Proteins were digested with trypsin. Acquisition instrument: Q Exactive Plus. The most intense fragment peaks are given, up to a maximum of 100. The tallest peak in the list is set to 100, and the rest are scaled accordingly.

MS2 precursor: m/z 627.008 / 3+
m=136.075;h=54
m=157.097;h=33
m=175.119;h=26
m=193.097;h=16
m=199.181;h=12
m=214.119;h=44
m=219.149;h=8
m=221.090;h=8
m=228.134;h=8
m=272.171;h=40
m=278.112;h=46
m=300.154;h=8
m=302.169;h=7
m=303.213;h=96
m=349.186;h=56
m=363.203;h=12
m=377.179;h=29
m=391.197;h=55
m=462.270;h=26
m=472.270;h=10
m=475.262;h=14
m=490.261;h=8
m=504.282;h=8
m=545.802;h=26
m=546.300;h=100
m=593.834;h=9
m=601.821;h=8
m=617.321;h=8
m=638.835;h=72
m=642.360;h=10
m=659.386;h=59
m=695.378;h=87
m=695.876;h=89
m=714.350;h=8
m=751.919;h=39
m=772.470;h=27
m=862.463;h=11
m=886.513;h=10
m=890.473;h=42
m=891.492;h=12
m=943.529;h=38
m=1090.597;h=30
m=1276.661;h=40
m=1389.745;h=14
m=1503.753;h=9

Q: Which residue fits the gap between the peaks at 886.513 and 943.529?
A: Between the peaks lies a gap of 57.016, matching glycine (G), for which the residue mass is 57.021.

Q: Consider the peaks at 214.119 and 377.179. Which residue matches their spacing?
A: With a residue mass of 163.063, tyrosine (Y) matches the gap of 163.060.

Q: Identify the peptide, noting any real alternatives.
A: VGGYILGEFGNLIAGDKR
Certainty: 99%

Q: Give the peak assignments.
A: {"Y immonium": 136.075, "b2": 157.097, "y1": 175.119, "internal GY-CO": 193.097, "b3": 214.119, "internal GY": 221.090, "internal NL": 228.134, "internal GGY": 278.112, "internal LGE": 300.154, "y2": 303.213, "a4": 349.186, "b4": 377.179, "internal GGYI": 391.197, "a5": 462.270, "y9^2": 472.270, "y4": 475.262, "b5": 490.261, "y10^2": 545.802, "y5": 546.300, "y12^2": 638.835, "b7-H2O": 642.360, "y6": 659.386, "y13^2": 695.378, "y13^2 13C": 695.876, "y14^2": 751.919, "y7": 772.470, "y8": 886.513, "y17^2": 890.473, "y9": 943.529, "y10": 1090.597, "y12": 1276.661, "y13": 1389.745}

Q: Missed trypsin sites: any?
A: Cleavage did not occur after K17; the total is 1.

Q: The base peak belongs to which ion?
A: The peak at m/z 546.300 comes from y5, that is, the last 5 residues (AGDKR), charge 1+.

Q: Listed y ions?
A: y1, y2, y4, y5, y6, y7, y8, y9, y10, y12, y13, y14 and y17.